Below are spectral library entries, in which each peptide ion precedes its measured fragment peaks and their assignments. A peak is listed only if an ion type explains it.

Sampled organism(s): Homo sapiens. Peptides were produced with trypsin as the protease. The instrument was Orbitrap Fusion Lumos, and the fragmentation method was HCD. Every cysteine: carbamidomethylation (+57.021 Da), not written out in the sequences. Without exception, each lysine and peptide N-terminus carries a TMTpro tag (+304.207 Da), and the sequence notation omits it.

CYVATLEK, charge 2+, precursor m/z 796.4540
305.214 [39%] (tag ion)
437.250 [16%] (a1)
451.321 [68%] (y1)
465.246 [67%] (b1)
562.352 [7%] (y2-H2O)
580.363 [50%] (y2)
600.314 [17%] (a2)
628.309 [71%] (b2)
693.447 [39%] (y3)
699.382 [26%] (a3)
727.377 [100%] (b3)
787.450 [15%] (precursor-H2O++)
794.495 [57%] (y4)
798.414 [79%] (b4)
847.521 [5%] (y5-H2O)
865.532 [86%] (y5)
871.469 [5%] (a5)
881.451 [19%] (b5-H2O)
899.461 [64%] (b5)
964.600 [34%] (y6)
984.551 [9%] (a6)
994.535 [27%] (b6-H2O)
1012.546 [35%] (b6)
1123.572 [5%] (b7-H2O)
1127.663 [36%] (y7)
1141.588 [63%] (b7)
Conf.: confident, 99%

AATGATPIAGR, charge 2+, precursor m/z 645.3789
175.119 [41%] (y1)
286.151 [20%] (y3-NH3)
305.214 [22%] (tag ion)
348.256 [18%] (a1)
376.252 [63%] (b1)
447.289 [29%] (b2)
496.288 [25%] (y5-NH3)
513.314 [35%] (y5)
548.337 [19%] (b3)
605.359 [22%] (b4)
614.361 [14%] (y6)
636.373 [32%] (precursor-H2O++)
676.395 [39%] (b5)
742.420 [32%] (y8)
759.433 [25%] (b6-H2O)
777.443 [100%] (b6)
843.468 [49%] (y9)
914.505 [88%] (y10)
987.581 [19%] (b8)
Conf.: confident, 99%

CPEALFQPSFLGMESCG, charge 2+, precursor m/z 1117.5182
120.081 [16%] (immonium F)
185.092 [5%] (internal PS)
276.134 [10%] (internal FQ)
298.139 [6%] (internal PEA)
305.214 [4%] (tag ion)
314.150 [9%] (internal PSF-H2O)
332.160 [12%] (internal PSF)
377.112 [10%] (internal ESC)
437.250 [13%] (a1)
445.244 [6%] (internal PSFL)
465.246 [66%] (b1)
686.351 [12%] (internal PEALFQ)
691.341 [23%] (b3)
734.383 [5%] (a4)
762.378 [54%] (b4)
847.467 [8%] (a5)
875.462 [78%] (b5)
994.535 [8%] (a6)
1022.530 [68%] (b6)
1122.594 [13%] (a7)
1150.589 [100%] (b7)
1334.675 [9%] (b9)
1453.746 [4%] (a10)
1463.731 [5%] (b10-H2O)
1481.743 [7%] (b10)
1594.825 [8%] (b11)
Conf.: confident, 99%